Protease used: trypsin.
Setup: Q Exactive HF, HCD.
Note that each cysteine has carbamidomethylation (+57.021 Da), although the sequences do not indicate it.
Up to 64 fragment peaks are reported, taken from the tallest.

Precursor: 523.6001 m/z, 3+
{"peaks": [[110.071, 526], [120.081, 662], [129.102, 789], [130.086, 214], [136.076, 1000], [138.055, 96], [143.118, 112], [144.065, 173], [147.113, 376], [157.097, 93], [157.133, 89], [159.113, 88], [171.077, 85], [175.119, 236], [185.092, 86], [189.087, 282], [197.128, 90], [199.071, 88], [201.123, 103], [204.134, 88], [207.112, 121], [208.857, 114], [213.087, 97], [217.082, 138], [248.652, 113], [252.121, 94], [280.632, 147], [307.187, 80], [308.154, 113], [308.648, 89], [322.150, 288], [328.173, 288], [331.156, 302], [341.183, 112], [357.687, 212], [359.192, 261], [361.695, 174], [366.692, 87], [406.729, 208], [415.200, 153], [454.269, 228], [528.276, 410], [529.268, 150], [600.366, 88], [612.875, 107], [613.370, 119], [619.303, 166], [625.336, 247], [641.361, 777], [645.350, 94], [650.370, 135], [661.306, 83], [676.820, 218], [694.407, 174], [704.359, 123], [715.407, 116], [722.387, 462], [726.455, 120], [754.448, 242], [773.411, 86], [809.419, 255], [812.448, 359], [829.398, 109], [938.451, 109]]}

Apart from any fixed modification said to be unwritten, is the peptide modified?
Negative.

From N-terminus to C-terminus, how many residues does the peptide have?
Peptide length = 14 residues.

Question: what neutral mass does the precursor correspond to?
1567.778 Da, the result of (m/z minus 1.00728) times 3.

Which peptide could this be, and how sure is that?
- HVEHGTVSPPSFFK, probability 99%

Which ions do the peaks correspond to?
110.071 -> imm(H); 120.081 -> imm(F); 129.102 -> y1-H2O; 130.086 -> y1-NH3; 147.113 -> y1; 252.121 -> b4^2; 280.632 -> b5^2; 322.150 -> b6-H2O^2; 331.156 -> b6^2; 361.695 -> y6^2; 415.200 -> b8-H2O^2; 528.276 -> y4; 625.336 -> y5; 661.306 -> b6; 722.387 -> y6; 809.419 -> y7; 829.398 -> b8-H2O

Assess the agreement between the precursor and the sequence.
The m/z should be 523.6001 in theory, so the error is +0.1 ppm.

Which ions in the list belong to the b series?
b4, b5 and b6.

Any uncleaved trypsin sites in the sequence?
None were missed.